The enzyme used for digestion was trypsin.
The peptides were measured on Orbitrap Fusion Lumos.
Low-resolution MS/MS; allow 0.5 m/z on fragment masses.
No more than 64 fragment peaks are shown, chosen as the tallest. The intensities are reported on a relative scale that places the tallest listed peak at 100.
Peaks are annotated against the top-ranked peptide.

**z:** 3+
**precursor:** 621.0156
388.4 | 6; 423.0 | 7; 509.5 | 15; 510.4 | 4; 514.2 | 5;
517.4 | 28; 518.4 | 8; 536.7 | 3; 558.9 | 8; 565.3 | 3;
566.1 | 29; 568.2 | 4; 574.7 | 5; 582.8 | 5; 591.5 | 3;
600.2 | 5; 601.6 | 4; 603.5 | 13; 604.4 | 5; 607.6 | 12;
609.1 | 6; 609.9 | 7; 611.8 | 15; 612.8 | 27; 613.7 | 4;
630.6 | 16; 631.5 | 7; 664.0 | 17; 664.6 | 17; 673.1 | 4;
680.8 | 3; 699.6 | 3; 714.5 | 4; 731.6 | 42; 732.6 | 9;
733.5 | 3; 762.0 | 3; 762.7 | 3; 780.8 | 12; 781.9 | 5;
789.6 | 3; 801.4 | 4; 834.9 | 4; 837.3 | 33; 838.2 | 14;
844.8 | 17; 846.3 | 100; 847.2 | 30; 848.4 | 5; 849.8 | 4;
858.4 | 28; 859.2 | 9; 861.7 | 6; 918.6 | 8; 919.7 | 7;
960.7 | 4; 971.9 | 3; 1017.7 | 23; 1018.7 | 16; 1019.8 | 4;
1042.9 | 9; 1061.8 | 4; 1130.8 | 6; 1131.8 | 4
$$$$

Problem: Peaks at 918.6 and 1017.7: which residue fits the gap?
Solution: It works out to 99.1, which fits valine (V) (residue mass 99.1).

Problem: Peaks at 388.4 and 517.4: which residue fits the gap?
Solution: A difference of 129.0 is observed; it matches glutamate (E), residue mass 129.0.

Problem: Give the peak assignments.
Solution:
* 846.3 = y15^2
* 731.6 = y6
* 837.3 = y15-H2O^2
* 566.1 = b11^2
* 858.4 = b16^2
* 517.4 = y4
* 1017.7 = b10
* 664.0 = b13-H2O^2
* 844.8 = y7
* 630.6 = y5
* 1018.7 = b10 13C
* 509.5 = b10^2
* 780.8 = y14-H2O^2
* 607.6 = b12-H2O^2
* 732.6 = y6 13C
* 518.4 = y4 13C
* 918.6 = b9
* 631.5 = y5 13C
* 1130.8 = b11
* 861.7 = b8
* 388.4 = y3
* 574.7 = y10^2
* 673.1 = b13^2
* 1131.8 = b11 13C
* 789.6 = y14^2

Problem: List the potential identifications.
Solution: AVLDDSIFGVLTIEQIK (very strong)

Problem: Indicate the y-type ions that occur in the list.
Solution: y3, y4, y5, y6, y7, y10, y14 and y15.

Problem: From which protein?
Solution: NAD(P)-binding domain-containing protein (SELMODRAFT_152670, D8S5H8), residues 231 to 247; number of other genes with the same peptide: 1.

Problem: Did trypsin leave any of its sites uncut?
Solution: Zero missed sites.